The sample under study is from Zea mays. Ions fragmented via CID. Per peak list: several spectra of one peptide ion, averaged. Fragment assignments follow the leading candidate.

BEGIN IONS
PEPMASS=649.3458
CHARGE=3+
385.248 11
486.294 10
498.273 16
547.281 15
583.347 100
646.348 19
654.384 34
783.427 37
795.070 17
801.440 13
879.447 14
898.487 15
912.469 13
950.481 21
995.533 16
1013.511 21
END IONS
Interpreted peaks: 385.248 y3+ | 486.294 y4+ | 583.347 y5+ | 654.384 y6+ | 783.427 y7+ | 912.469 y8+ | 1013.511 y9+ | 547.281 b5+ | 646.348 b6+
Candidate sequences:
  SFLQAVSTVTEEAPTPLR, 0.99
Chemical formula: C86H140N22O29; Bonds covered: 9 of 17